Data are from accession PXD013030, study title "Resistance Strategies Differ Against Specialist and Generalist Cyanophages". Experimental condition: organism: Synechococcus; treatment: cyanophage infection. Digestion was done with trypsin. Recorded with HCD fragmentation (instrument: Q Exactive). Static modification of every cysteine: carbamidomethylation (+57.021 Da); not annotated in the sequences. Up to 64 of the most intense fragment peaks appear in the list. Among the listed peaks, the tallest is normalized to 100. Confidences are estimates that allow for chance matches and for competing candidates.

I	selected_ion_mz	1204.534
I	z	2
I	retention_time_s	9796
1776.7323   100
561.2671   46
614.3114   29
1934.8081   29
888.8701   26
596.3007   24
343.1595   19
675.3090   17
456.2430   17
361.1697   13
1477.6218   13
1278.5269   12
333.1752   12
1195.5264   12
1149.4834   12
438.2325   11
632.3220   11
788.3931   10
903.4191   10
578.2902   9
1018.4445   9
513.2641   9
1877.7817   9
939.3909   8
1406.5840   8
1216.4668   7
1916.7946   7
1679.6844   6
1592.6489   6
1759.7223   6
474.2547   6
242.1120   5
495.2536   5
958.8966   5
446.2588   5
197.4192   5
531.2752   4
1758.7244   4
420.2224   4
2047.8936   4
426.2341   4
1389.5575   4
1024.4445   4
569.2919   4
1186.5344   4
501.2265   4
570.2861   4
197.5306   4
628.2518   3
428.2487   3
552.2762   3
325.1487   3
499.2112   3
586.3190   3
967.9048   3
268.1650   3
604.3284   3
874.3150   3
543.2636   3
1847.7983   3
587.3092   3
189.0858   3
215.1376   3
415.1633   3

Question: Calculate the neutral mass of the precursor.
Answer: The calculation (m/z − 1.00728) × 2 returns 2407.053 Da.

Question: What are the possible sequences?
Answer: STATLGTPSDAQEMDDLNPSTEK [99%]

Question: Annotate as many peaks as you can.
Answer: 189.0858 [b_2]; 215.1376 [internal TL]; 242.1120 [b_3-H2O]; 333.1752 [a_4]; 343.1595 [b_4-H2O]; 361.1697 [b_4]; 456.2430 [b_5-H2O]; 474.2547 [b_5]; 499.2112 [internal PSDAQ]; 513.2641 [b_6-H2O]; 531.2752 [b_6]; 543.2636 [y_5-H2O]; 614.3114 [b_7-H2O]; 628.2518 [internal PSDAQE]; 632.3220 [b_7]; 675.3090 [y_6]; 788.3931 [y_7]; 888.8701 [y_16(2+)]; 903.4191 [y_8]; 939.3909 [y_17(2+)]; 958.8966 [y_18-H2O(2+)]; 967.9048 [y_18(2+)]; 1018.4445 [y_9]; 1024.4445 [y_19(2+)]; 1149.4834 [y_10]; 1195.5264 [p-H2O(2+)]; 1278.5269 [y_11]; 1389.5575 [y_12-NH3]; 1406.5840 [y_12]; 1477.6218 [y_13]; 1592.6489 [y_14]; 1679.6844 [y_15]; 1758.7244 [y_16-H2O]; 1759.7223 [y_16-NH3]; 1776.7323 [y_16]; 1847.7983 [b_18]; 1877.7817 [y_17]; 1916.7946 [y_18-H2O]; 1934.8081 [y_18]; 2047.8936 [y_19]

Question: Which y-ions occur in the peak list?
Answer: y6, y7, y8, y9, y10, y11, y12, y13, y14, y15, y16, y17, y18 and y19.

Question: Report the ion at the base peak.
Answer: m/z 1776.7323 is assigned as y_16, that is, the last 16 residues (PSDAQEMDDLNPSTEK), charge 1+.